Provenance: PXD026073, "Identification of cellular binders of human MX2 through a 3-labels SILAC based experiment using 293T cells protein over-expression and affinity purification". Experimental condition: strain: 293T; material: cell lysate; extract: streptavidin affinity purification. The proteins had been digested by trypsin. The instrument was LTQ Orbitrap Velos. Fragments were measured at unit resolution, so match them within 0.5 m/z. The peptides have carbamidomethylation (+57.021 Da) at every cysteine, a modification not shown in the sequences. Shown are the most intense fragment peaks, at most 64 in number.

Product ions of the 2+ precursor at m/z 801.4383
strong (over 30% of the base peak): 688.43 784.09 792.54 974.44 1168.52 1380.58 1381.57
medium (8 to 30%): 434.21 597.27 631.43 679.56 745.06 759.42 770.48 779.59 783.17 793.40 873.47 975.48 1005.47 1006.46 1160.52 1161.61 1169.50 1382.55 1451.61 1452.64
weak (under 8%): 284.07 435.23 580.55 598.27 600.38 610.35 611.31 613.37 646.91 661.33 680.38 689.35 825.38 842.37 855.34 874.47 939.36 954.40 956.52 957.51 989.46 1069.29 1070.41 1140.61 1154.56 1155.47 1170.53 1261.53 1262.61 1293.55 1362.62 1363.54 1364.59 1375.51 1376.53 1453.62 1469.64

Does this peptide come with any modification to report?
Yes. What should be reported: a heavy SILAC label on R8 and a SILAC label on K13.

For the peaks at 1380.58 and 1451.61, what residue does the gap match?
Taking the difference yields 71.03, in agreement with alanine (A), residue mass 71.04.

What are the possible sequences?
1) LLNTWTNR(+6.02)YPDAK(+4.03)	0.99

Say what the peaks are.
1380.58 b11; 1381.57 b11 iso1; 792.54 precursor-H2O++; 688.43 y11++; 1168.52 b9; 974.44 y8; 1169.50 b9 iso1; 745.06 y12++; 1160.52 y9; 975.48 y8 iso1; 434.21 y4; 1005.47 b8; 679.56 y11-H2O++; 1451.61 b12; 873.47 y7; 1452.64 b12 iso1; 631.43 y10++; 759.42 y6; 1006.46 b8 iso1; 597.27 y5; 1161.61 y9 iso1; 825.38 b7-H2O; 957.51 y8-NH3; 956.52 y8-H2O; 1363.54 b11-NH3; 874.47 y7 iso1; 1376.53 y11 iso1; 1261.53 y10; 1375.51 y11; 610.35 b5-H2O; 1140.61 a9; 435.23 y4 iso1; 1262.61 y10 iso1; 600.38 a5; 1362.62 b11-H2O; 1364.59 b11-NH3 iso1; 855.34 y7-H2O